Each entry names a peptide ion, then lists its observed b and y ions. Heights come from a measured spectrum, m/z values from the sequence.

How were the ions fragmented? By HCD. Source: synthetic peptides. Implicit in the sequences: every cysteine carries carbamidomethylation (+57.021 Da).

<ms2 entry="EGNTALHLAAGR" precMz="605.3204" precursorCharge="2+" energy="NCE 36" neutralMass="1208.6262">
<ms2>
  <p mz="175.119" intensity="12" label="y1+"/>
  <p mz="187.071" intensity="6" label="b2+"/>
  <p mz="232.140" intensity="9" label="y2+"/>
  <p mz="301.114" intensity="8" label="b3+"/>
  <p mz="303.178" intensity="16" label="y3+"/>
  <p mz="312.682" intensity="28" label="y6++"/>
  <p mz="369.224" intensity="6" label="y7++"/>
  <p mz="374.215" intensity="46" label="y4+"/>
  <p mz="402.162" intensity="5" label="b4+"/>
  <p mz="404.743" intensity="6" label="y8++"/>
  <p mz="455.267" intensity="8" label="y9++"/>
  <p mz="473.199" intensity="5" label="b5+"/>
  <p mz="487.299" intensity="58" label="y5+"/>
  <p mz="512.288" intensity="4" label="y10++"/>
  <p mz="540.799" intensity="6" label="y11++"/>
  <p mz="586.283" intensity="2" label="b6+"/>
  <p mz="624.358" intensity="100" label="y6+"/>
  <p mz="723.342" intensity="7" label="b7+"/>
  <p mz="737.442" intensity="58" label="y7+"/>
  <p mz="808.479" intensity="39" label="y8+"/>
  <p mz="836.426" intensity="3" label="b8+"/>
  <p mz="907.463" intensity="1" label="b9+"/>
  <p mz="909.526" intensity="15" label="y9+"/>
  <p mz="1023.569" intensity="3" label="y10+"/>
  <p mz="1080.591" intensity="1" label="y11+"/>
</ms2>
</ms2>

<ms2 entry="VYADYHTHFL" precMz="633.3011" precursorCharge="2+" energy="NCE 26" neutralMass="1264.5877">
<ms2>
  <p mz="132.102" intensity="1" label="y1+"/>
  <p mz="263.139" intensity="45" label="b2+"/>
  <p mz="279.170" intensity="16" label="y2+"/>
  <p mz="334.176" intensity="8" label="b3+"/>
  <p mz="409.203" intensity="3" label="y6++"/>
  <p mz="416.229" intensity="9" label="y3+"/>
  <p mz="449.203" intensity="8" label="b4+"/>
  <p mz="466.717" intensity="5" label="y7++"/>
  <p mz="494.220" intensity="16" label="b8++"/>
  <p mz="502.235" intensity="38" label="y8++"/>
  <p mz="517.277" intensity="13" label="y4+"/>
  <p mz="567.754" intensity="23" label="b9++"/>
  <p mz="583.767" intensity="53" label="y9++"/>
  <p mz="612.266" intensity="2" label="b5+"/>
  <p mz="654.336" intensity="13" label="y5+"/>
  <p mz="749.325" intensity="6" label="b6+"/>
  <p mz="817.399" intensity="21" label="y6+"/>
  <p mz="850.373" intensity="4" label="b7+"/>
  <p mz="932.426" intensity="28" label="y7+"/>
  <p mz="987.432" intensity="17" label="b8+"/>
  <p mz="1003.463" intensity="100" label="y8+"/>
  <p mz="1166.526" intensity="22" label="y9+"/>
</ms2>
</ms2>

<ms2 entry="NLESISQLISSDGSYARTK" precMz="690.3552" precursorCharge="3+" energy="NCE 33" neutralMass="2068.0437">
<ms2>
  <p mz="147.113" intensity="4" label="y1+"/>
  <p mz="228.134" intensity="50" label="b2+"/>
  <p mz="248.160" intensity="5" label="y2+"/>
  <p mz="357.177" intensity="21" label="b3+"/>
  <p mz="391.711" intensity="4" label="y7++"/>
  <p mz="404.262" intensity="6" label="y3+"/>
  <p mz="444.209" intensity="6" label="b4+"/>
  <p mz="475.299" intensity="6" label="y4+"/>
  <p mz="492.741" intensity="2" label="y9++"/>
  <p mz="536.257" intensity="13" label="y10++"/>
  <p mz="557.293" intensity="2" label="b5+"/>
  <p mz="592.799" intensity="8" label="y11++"/>
  <p mz="638.362" intensity="7" label="y5+"/>
  <p mz="649.341" intensity="11" label="y12++"/>
  <p mz="713.370" intensity="8" label="y13++"/>
  <p mz="725.394" intensity="5" label="y6+"/>
  <p mz="756.886" intensity="38" label="y14++"/>
  <p mz="772.384" intensity="2" label="b7+"/>
  <p mz="782.416" intensity="43" label="y7+"/>
  <p mz="813.428" intensity="11" label="y15++"/>
  <p mz="856.944" intensity="45" label="y16++"/>
  <p mz="897.442" intensity="18" label="y8+"/>
  <p mz="921.466" intensity="46" label="y17++"/>
  <p mz="978.008" intensity="4" label="y18++"/>
  <p mz="984.474" intensity="25" label="y9+"/>
  <p mz="1071.506" intensity="100" label="y10+"/>
  <p mz="1184.591" intensity="49" label="y11+"/>
  <p mz="1297.675" intensity="19" label="y12+"/>
  <p mz="1425.733" intensity="2" label="y13+"/>
  <p mz="1512.765" intensity="2" label="y14+"/>
</ms2>
</ms2>

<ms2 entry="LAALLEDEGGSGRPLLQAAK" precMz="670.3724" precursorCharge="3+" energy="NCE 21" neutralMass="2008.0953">
<ms2>
  <p mz="147.113" intensity="1" label="y1+"/>
  <p mz="185.128" intensity="41" label="b2+"/>
  <p mz="218.150" intensity="1" label="y2+"/>
  <p mz="256.166" intensity="44" label="b3+"/>
  <p mz="289.187" intensity="1" label="y3+"/>
  <p mz="369.250" intensity="41" label="b4+"/>
  <p mz="370.737" intensity="1" label="y7++"/>
  <p mz="417.246" intensity="1" label="y4+"/>
  <p mz="448.787" intensity="1" label="y8++"/>
  <p mz="477.298" intensity="2" label="y9++"/>
  <p mz="482.334" intensity="20" label="b5+"/>
  <p mz="520.814" intensity="1" label="y10++"/>
  <p mz="530.330" intensity="1" label="y5+"/>
  <p mz="549.325" intensity="2" label="y11++"/>
  <p mz="577.836" intensity="9" label="y12++"/>
  <p mz="611.376" intensity="5" label="b6+"/>
  <p mz="635.325" intensity="4" label="b13++"/>
  <p mz="642.357" intensity="10" label="y13++"/>
  <p mz="699.870" intensity="30" label="y14++"/>
  <p mz="726.403" intensity="2" label="b7+"/>
  <p mz="740.466" intensity="3" label="y7+"/>
  <p mz="764.392" intensity="90" label="y15++"/>
  <p mz="820.934" intensity="100" label="y16++"/>
  <p mz="855.446" intensity="1" label="b8+"/>
  <p mz="877.476" intensity="29" label="y17++"/>
  <p mz="896.484" intensity="1" label="b18++"/>
  <p mz="912.994" intensity="49" label="y18++"/>
  <p mz="948.513" intensity="11" label="y19++"/>
  <p mz="1056.521" intensity="1" label="b11+"/>
</ms2>
</ms2>

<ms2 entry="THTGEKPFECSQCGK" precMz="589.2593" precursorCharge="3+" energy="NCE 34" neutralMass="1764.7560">
<ms2>
  <p mz="147.113" intensity="8" label="y1+"/>
  <p mz="204.134" intensity="13" label="y2+"/>
  <p mz="239.114" intensity="100" label="b2+"/>
  <p mz="340.162" intensity="11" label="b3+"/>
  <p mz="364.165" intensity="17" label="y3+"/>
  <p mz="376.190" intensity="3" label="b7++"/>
  <p mz="397.183" intensity="1" label="b4+"/>
  <p mz="449.725" intensity="2" label="b8++"/>
  <p mz="492.223" intensity="3" label="y4+"/>
  <p mz="514.246" intensity="2" label="b9++"/>
  <p mz="526.226" intensity="6" label="b5+"/>
  <p mz="556.729" intensity="19" label="y9++"/>
  <p mz="579.255" intensity="15" label="y5+"/>
  <p mz="594.261" intensity="2" label="b10++"/>
  <p mz="620.776" intensity="13" label="y10++"/>
  <p mz="637.777" intensity="3" label="b11++"/>
  <p mz="654.321" intensity="4" label="b6+"/>
  <p mz="701.806" intensity="3" label="b12++"/>
  <p mz="713.808" intensity="18" label="y12++"/>
  <p mz="739.286" intensity="21" label="y6+"/>
  <p mz="764.332" intensity="54" label="y13++"/>
  <p mz="868.329" intensity="19" label="y7+"/>
  <p mz="1015.397" intensity="10" label="y8+"/>
  <p mz="1112.450" intensity="45" label="y9+"/>
</ms2>
</ms2>

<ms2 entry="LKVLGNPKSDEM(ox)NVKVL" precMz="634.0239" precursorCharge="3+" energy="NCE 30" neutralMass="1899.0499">
<ms2>
  <p mz="132.102" intensity="18" label="y1+"/>
  <p mz="231.170" intensity="28" label="y2+"/>
  <p mz="242.186" intensity="74" label="b2+"/>
  <p mz="341.255" intensity="40" label="b3+"/>
  <p mz="359.265" intensity="28" label="y3+"/>
  <p mz="454.339" intensity="8" label="b4+"/>
  <p mz="458.334" intensity="4" label="y4+"/>
  <p mz="526.809" intensity="5" label="b10++"/>
  <p mz="572.377" intensity="2" label="y5+"/>
  <p mz="591.330" intensity="12" label="b11++"/>
  <p mz="625.403" intensity="3" label="b6+"/>
  <p mz="638.334" intensity="20" label="y11++"/>
  <p mz="664.848" intensity="6" label="b12++"/>
  <p mz="695.356" intensity="6" label="y12++"/>
  <p mz="719.412" intensity="4" label="y6+"/>
  <p mz="721.869" intensity="21" label="b13++"/>
  <p mz="723.867" intensity="38" label="y13++"/>
  <p mz="771.403" intensity="29" label="b14++"/>
  <p mz="780.409" intensity="48" label="y14++"/>
  <p mz="829.943" intensity="100" label="y15++"/>
  <p mz="835.451" intensity="11" label="b15++"/>
  <p mz="848.455" intensity="6" label="y7+"/>
  <p mz="884.985" intensity="6" label="b16++"/>
  <p mz="893.990" intensity="9" label="y16++"/>
  <p mz="1050.514" intensity="11" label="y9+"/>
  <p mz="1275.661" intensity="6" label="y11+"/>
</ms2>
</ms2>

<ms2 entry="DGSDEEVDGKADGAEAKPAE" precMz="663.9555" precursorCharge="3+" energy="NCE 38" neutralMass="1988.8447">
<ms2>
  <p mz="148.060" intensity="12" label="y1+"/>
  <p mz="173.056" intensity="41" label="b2+"/>
  <p mz="219.098" intensity="20" label="y2+"/>
  <p mz="260.088" intensity="14" label="b3+"/>
  <p mz="316.150" intensity="100" label="y3+"/>
  <p mz="375.115" intensity="11" label="b4+"/>
  <p mz="444.245" intensity="14" label="y4+"/>
  <p mz="504.157" intensity="4" label="b5+"/>
  <p mz="515.282" intensity="7" label="y5+"/>
  <p mz="543.775" intensity="3" label="y11++"/>
  <p mz="572.286" intensity="10" label="y12++"/>
  <p mz="629.799" intensity="7" label="y13++"/>
  <p mz="633.200" intensity="2" label="b6+"/>
  <p mz="644.325" intensity="6" label="y6+"/>
  <p mz="679.333" intensity="3" label="y14++"/>
  <p mz="743.855" intensity="2" label="y15++"/>
  <p mz="772.384" intensity="8" label="y8+"/>
  <p mz="808.376" intensity="1" label="y16++"/>
  <p mz="887.411" intensity="7" label="y9+"/>
  <p mz="958.448" intensity="7" label="y10+"/>
  <p mz="1258.591" intensity="2" label="y13+"/>
</ms2>
</ms2>

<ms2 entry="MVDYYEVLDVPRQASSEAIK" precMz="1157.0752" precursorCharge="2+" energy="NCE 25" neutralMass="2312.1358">
<ms2>
  <p mz="147.113" intensity="20" label="y1+"/>
  <p mz="260.197" intensity="12" label="y2+"/>
  <p mz="331.234" intensity="19" label="y3+"/>
  <p mz="346.143" intensity="12" label="b3+"/>
  <p mz="672.270" intensity="13" label="b5+"/>
  <p mz="801.312" intensity="17" label="b6+"/>
  <p mz="900.381" intensity="30" label="b7+"/>
  <p mz="984.507" intensity="22" label="y17++"/>
  <p mz="1013.465" intensity="9" label="b8+"/>
  <p mz="1086.590" intensity="62" label="y10+"/>
  <p mz="1128.492" intensity="55" label="b9+"/>
  <p mz="1185.659" intensity="100" label="y11+"/>
  <p mz="1227.560" intensity="17" label="b10+"/>
  <p mz="1300.686" intensity="19" label="y12+"/>
  <p mz="1413.770" intensity="11" label="y13+"/>
  <p mz="1512.838" intensity="10" label="y14+"/>
  <p mz="1641.881" intensity="9" label="y15+"/>
</ms2>
</ms2>

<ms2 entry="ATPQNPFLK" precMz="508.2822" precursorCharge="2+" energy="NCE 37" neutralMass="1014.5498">
<ms2>
  <p mz="147.113" intensity="100" label="y1+"/>
  <p mz="173.092" intensity="46" label="b2+"/>
  <p mz="260.197" intensity="45" label="y2+"/>
  <p mz="422.240" intensity="90" label="y7++"/>
  <p mz="504.318" intensity="78" label="y4+"/>
  <p mz="618.361" intensity="56" label="y5+"/>
  <p mz="746.420" intensity="39" label="y6+"/>
  <p mz="843.472" intensity="67" label="y7+"/>
</ms2>
</ms2>

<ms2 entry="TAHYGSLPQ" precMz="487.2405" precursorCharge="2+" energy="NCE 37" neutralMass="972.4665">
<ms2>
  <p mz="147.076" intensity="44" label="y1+"/>
  <p mz="244.129" intensity="100" label="y2+"/>
  <p mz="310.151" intensity="42" label="b3+"/>
  <p mz="473.214" intensity="8" label="b4+"/>
  <p mz="530.236" intensity="9" label="b5+"/>
  <p mz="617.268" intensity="18" label="b6+"/>
  <p mz="730.352" intensity="7" label="b7+"/>
</ms2>
</ms2>

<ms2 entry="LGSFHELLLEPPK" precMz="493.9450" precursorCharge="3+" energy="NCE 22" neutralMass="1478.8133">
<ms2>
  <p mz="147.113" intensity="1" label="y1+"/>
  <p mz="171.113" intensity="8" label="b2+"/>
  <p mz="235.634" intensity="1" label="y4++"/>
  <p mz="244.166" intensity="3" label="y2+"/>
  <p mz="258.145" intensity="1" label="b3+"/>
  <p mz="271.640" intensity="1" label="b5++"/>
  <p mz="292.176" intensity="4" label="y5++"/>
  <p mz="336.161" intensity="3" label="b6++"/>
  <p mz="341.218" intensity="27" label="y3+"/>
  <p mz="348.718" intensity="2" label="y6++"/>
  <p mz="392.703" intensity="5" label="b7++"/>
  <p mz="405.260" intensity="1" label="y7++"/>
  <p mz="449.245" intensity="5" label="b8++"/>
  <p mz="469.781" intensity="1" label="y8++"/>
  <p mz="470.261" intensity="8" label="y4+"/>
  <p mz="505.787" intensity="2" label="b9++"/>
  <p mz="538.311" intensity="5" label="y9++"/>
  <p mz="542.272" intensity="1" label="b5+"/>
  <p mz="570.308" intensity="3" label="b10++"/>
  <p mz="583.345" intensity="15" label="y5+"/>
  <p mz="611.845" intensity="3" label="y10++"/>
  <p mz="618.835" intensity="1" label="b11++"/>
  <p mz="655.361" intensity="29" label="y11++"/>
  <p mz="667.361" intensity="1" label="b12++"/>
  <p mz="671.315" intensity="3" label="b6+"/>
  <p mz="683.872" intensity="100" label="y12++"/>
  <p mz="696.429" intensity="7" label="y6+"/>
  <p mz="784.399" intensity="9" label="b7+"/>
  <p mz="809.513" intensity="3" label="y7+"/>
  <p mz="897.483" intensity="9" label="b8+"/>
  <p mz="938.556" intensity="2" label="y8+"/>
  <p mz="1010.567" intensity="2" label="b9+"/>
  <p mz="1075.615" intensity="1" label="y9+"/>
  <p mz="1139.609" intensity="1" label="b10+"/>
</ms2>
</ms2>

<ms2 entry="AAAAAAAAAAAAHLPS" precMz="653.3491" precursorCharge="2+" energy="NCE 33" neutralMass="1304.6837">
<ms2>
  <p mz="106.050" intensity="1" label="y1+"/>
  <p mz="143.081" intensity="38" label="b2+"/>
  <p mz="203.103" intensity="42" label="y2+"/>
  <p mz="214.119" intensity="98" label="b3+"/>
  <p mz="285.156" intensity="100" label="b4+"/>
  <p mz="316.187" intensity="8" label="y3+"/>
  <p mz="356.193" intensity="91" label="b5+"/>
  <p mz="427.230" intensity="79" label="b6+"/>
  <p mz="453.246" intensity="29" label="y4+"/>
  <p mz="498.267" intensity="52" label="b7+"/>
  <p mz="524.283" intensity="11" label="y5+"/>
  <p mz="552.301" intensity="1" label="b14++"/>
  <p mz="569.304" intensity="28" label="b8+"/>
  <p mz="595.320" intensity="9" label="y6+"/>
  <p mz="640.341" intensity="14" label="b9+"/>
  <p mz="666.357" intensity="9" label="y7+"/>
  <p mz="711.378" intensity="6" label="b10+"/>
  <p mz="737.394" intensity="13" label="y8+"/>
  <p mz="782.416" intensity="4" label="b11+"/>
  <p mz="808.431" intensity="14" label="y9+"/>
  <p mz="853.453" intensity="2" label="b12+"/>
  <p mz="879.468" intensity="15" label="y10+"/>
  <p mz="950.505" intensity="13" label="y11+"/>
  <p mz="990.512" intensity="5" label="b13+"/>
  <p mz="1021.543" intensity="9" label="y12+"/>
  <p mz="1092.580" intensity="2" label="y13+"/>
  <p mz="1103.596" intensity="5" label="b14+"/>
  <p mz="1163.617" intensity="2" label="y14+"/>
</ms2>
</ms2>

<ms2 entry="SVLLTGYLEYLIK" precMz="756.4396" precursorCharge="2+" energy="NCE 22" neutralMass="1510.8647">
<ms2>
  <p mz="187.108" intensity="16" label="b2+"/>
  <p mz="300.192" intensity="65" label="b3+"/>
  <p mz="413.276" intensity="47" label="b4+"/>
  <p mz="514.324" intensity="23" label="b5+"/>
  <p mz="536.344" intensity="16" label="y4+"/>
  <p mz="663.389" intensity="27" label="y11++"/>
  <p mz="665.387" intensity="14" label="y5+"/>
  <p mz="778.471" intensity="16" label="y6+"/>
  <p mz="998.556" intensity="78" label="y8+"/>
  <p mz="1099.603" intensity="100" label="y9+"/>
  <p mz="1212.688" intensity="27" label="y10+"/>
</ms2>
</ms2>

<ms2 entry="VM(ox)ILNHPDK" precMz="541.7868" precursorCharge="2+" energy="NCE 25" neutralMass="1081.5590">
<ms2>
  <p mz="147.113" intensity="6" label="y1+"/>
  <p mz="247.111" intensity="65" label="b2+"/>
  <p mz="262.140" intensity="2" label="y2+"/>
  <p mz="359.193" intensity="35" label="y3+"/>
  <p mz="360.195" intensity="25" label="b3+"/>
  <p mz="418.735" intensity="6" label="y7++"/>
  <p mz="468.734" intensity="2" label="b8++"/>
  <p mz="473.279" intensity="5" label="b4+"/>
  <p mz="492.253" intensity="58" label="y8++"/>
  <p mz="496.251" intensity="8" label="y4+"/>
  <p mz="587.322" intensity="3" label="b5+"/>
  <p mz="610.294" intensity="22" label="y5+"/>
  <p mz="723.378" intensity="41" label="y6+"/>
  <p mz="724.381" intensity="27" label="b6+"/>
  <p mz="821.434" intensity="1" label="b7+"/>
  <p mz="836.462" intensity="100" label="y7+"/>
  <p mz="936.461" intensity="4" label="b8+"/>
  <p mz="983.498" intensity="7" label="y8+"/>
</ms2>
</ms2>